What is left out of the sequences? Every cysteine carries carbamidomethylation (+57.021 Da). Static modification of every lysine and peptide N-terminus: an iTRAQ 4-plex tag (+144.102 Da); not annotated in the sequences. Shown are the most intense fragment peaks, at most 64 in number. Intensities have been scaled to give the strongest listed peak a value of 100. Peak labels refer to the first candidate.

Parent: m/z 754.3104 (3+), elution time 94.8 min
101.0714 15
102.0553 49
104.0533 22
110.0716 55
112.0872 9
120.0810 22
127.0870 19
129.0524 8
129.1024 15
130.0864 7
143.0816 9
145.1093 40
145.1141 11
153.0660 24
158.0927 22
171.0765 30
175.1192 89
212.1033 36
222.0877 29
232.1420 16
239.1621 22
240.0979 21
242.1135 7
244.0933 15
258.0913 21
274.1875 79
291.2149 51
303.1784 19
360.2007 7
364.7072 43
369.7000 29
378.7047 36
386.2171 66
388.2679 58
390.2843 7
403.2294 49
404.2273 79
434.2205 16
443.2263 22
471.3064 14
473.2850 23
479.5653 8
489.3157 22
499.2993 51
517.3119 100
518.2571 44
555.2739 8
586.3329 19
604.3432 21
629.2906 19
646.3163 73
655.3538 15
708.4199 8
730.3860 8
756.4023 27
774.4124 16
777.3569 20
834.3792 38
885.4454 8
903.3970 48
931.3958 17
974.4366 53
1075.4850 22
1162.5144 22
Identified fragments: y1 +R (175.1192) | y2 +V (274.1875) | y3 +E (403.2294) | y4 +D (518.2571) | y5 +Q (646.3163) | y6 +M (777.3569) | y7 +G (834.3792) | b1 +S (232.1420) | b2 +A (303.1784) | b3 +T (404.2273) | b4 +L (517.3119) | b5 +S (604.3432) | y1-NH3 (158.0927) | y5-NH3 (629.2906) | y8-H3PO4 (903.3970) | y9-H3PO4 (974.4366) | y10-H3PO4 (1075.4850) | y11-H3PO4 (1162.5144) | b3-H2O (386.2171) | b4-H2O (499.2993) | b5-H2O (586.3329) | b7-H3PO4 (774.4124) | a4 (489.3157) | internal QD (244.0933) | imm(Q) (101.0714) | imm(E) (102.0553) | imm(M) (104.0533) | imm(R-NH3) (112.0872) | whole tag (145.1093)
Possible peptides: {"SATLSS(ph)TESTAS(ph)GMQDEVR": "75%", "SATLSST(ph)ESTAS(ph)GMQDEVR": "20%"}
These differ only in where the modification sits.
From protein: A-kinase anchor protein 12 (Akap12, Q9WTQ5); Measured neutral mass: 2259.909 Da

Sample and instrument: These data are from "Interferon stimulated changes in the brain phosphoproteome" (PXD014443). The sample originates from Mus musculus. Experimental condition: material: primary astrocytes; extract: singly phosphorylated peptides; fraction: 2. Protein digestion was performed with trypsin. Measured on Q Exactive.